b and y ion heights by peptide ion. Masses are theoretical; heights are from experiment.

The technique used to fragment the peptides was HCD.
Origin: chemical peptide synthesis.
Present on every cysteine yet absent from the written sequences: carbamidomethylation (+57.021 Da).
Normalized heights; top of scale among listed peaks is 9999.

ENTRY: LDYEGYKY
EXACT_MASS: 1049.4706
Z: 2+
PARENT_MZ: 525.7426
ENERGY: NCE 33
m/z           intensidad    asignación
=========================================
310.176       9999          y(2)
822.367       9501          y(6)
937.394       8798          y(7)
229.118       7499          b(2)
530.261       7099          y(4)
182.081       6098          y(1)
659.304       5297          y(5)
473.239       1999          y(3)
392.182       1000          b(3)
411.687       600           y(6)++
$$$$

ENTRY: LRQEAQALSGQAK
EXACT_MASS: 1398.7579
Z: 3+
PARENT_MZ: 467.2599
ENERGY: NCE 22
m/z           intensidad    asignación
=========================================
490.262       9999          y(5)
674.383       5097          y(7)
603.346       4799          y(6)
399.217       3798          b(7)++
363.698       3601          b(6)++
797.426       3501          b(7)
598.331       2600          b(5)
403.230       2099          y(4)
726.389       1999          b(6)
299.669       1500          b(5)++
302.177       1300          y(6)++
455.759       1100          b(8)++
527.294       1100          b(4)
499.275       600           b(9)++
802.442       600           y(8)
264.150       400           b(4)++
218.150       300           y(2)
245.635       300           y(5)++
337.695       300           y(7)++
401.725       300           y(8)++
270.192       200           b(2)
398.251       200           b(3)
147.113       100           y(1)
910.510       100           b(8)
$$$$

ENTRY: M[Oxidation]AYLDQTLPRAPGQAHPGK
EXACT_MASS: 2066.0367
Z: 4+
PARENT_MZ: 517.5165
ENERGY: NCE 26
m/z           intensidad    asignación
=========================================
558.307       9999          y(11)++
665.373       4101          y(13)++
786.916       3845          y(15)++
616.995       2563          y(17)+++
614.849       2051          y(12)++
219.080       1794          b(2)
562.641       1282          y(16)+++
301.187       1025          y(3)
382.143       1025          b(3)
729.402       1025          y(14)++
147.113       769           y(1)
509.283       769           y(5)
839.360       769           b(7)
843.458       769           y(16)++
372.540       513           y(11)+++
410.235       513           y(12)+++
524.946       513           y(15)+++
610.254       513           b(5)
815.406       513           b(15)++
438.246       256           y(4)
$$$$

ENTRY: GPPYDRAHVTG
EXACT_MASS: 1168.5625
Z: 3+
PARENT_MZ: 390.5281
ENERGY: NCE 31
m/z           intensidad    asignación
=========================================
508.251       9999          y(9)++
177.087       8388          y(2)
155.081       7416          b(2)
918.443       3872          y(8)
755.379       2903          y(7)
447.714       2258          b(8)++
276.155       968           y(3)
640.353       968           y(6)
413.214       645           y(4)
459.725       645           y(8)++
757.363       645           b(7)
$$$$

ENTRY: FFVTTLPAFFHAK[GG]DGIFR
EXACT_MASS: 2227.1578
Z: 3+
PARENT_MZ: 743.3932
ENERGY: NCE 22
m/z           intensidad    asignación
=========================================
760.394       9999          y(12)++
917.984       9101          y(15)++
967.518       7997          y(16)++
295.144       5297          b(2)
867.460       3899          y(14)++
816.936       2800          y(13)++
394.213       1700          b(3)
495.260       800           b(4)
709.392       800           b(6)
596.308       300           b(5)
1041.052      300           y(17)++
492.293       200           y(4)
676.349       200           y(10)++
868.943       200           b(14)++
711.867       100           y(11)++
920.495       100           y(7)
$$$$

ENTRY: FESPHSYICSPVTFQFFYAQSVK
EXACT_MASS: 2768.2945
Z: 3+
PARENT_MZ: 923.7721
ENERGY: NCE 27
m/z           intensidad    asignación
=========================================
989.509       9999          y(8)
842.441       7797          y(7)
695.372       4899          y(6)
1117.568      4899          y(9)
1208.504      4699          b(10)
1365.684      4599          y(11)
1264.636      4099          y(10)
532.309       3200          y(5)
961.441       3100          b(8)
1404.625      3100          b(12)
333.213       2900          y(3)
1121.472      2300          b(9)
753.340       1899          b(13)++
781.406       1800          y(13)++
461.272       1600          y(4)
147.113       1400          y(1)
702.816       1400          b(12)++
848.357       1400          b(7)
277.118       1300          b(2)
598.262       1200          b(5)
653.282       1000          b(11)++
826.874       1000          b(14)++
604.756       900           b(10)++
685.294       900           b(6)
890.904       900           b(15)++
1505.673      900           b(13)
1561.805      800           y(13)
364.150       700           b(3)
964.438       700           b(16)++
246.181       600           y(2)
481.224       500           b(8)++
$$$$

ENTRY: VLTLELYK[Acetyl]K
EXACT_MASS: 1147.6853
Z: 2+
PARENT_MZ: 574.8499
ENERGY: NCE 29
m/z           intensidad    asignación
=========================================
936.540       9999          y(7)
213.160       3999          b(2)
722.408       3999          y(5)
835.492       2900          y(6)
593.366       1999          y(4)
317.218       1600          y(2)
480.282       1600          y(3)
314.207       1300          b(3)
147.113       1100          y(1)
1049.624      900           y(8)
468.774       500           y(7)++
418.250       100           y(6)++
$$$$

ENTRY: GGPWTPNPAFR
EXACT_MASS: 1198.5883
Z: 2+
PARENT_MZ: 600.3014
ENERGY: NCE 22
m/z           intensidad    asignación
=========================================
701.373       9999          y(6)
543.280       3899          y(9)++
499.230       3701          b(5)
802.421       2600          y(7)
398.182       600           b(4)
490.277       500           y(4)
988.500       500           y(8)
212.103       400           b(3)
175.119       200           y(1)
571.791       200           y(10)++
604.320       200           y(5)
710.326       200           b(7)
$$$$

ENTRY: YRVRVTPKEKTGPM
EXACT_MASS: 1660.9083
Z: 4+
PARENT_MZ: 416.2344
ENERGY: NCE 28
m/z           intensidad    asignación
=========================================
472.609       9999          b(12)+++
388.232       5200          b(6)++
500.806       2400          b(8)++
504.960       2199          b(13)+++
662.318       1600          y(6)
247.111       1100          y(2)
377.221       1100          b(9)+++
419.919       1100          b(10)+++
334.207       900           b(8)+++
533.275       800           y(5)
150.058       700           y(1)
453.602       500           b(11)+++
288.174       300           b(4)++
304.133       300           y(3)
565.327       300           b(9)++
629.375       300           b(10)++
405.180       200           y(4)
436.759       200           b(7)++
444.236       200           y(8)++
708.410       200           b(12)++
259.157       100           b(6)+++
790.413       100           y(7)
$$$$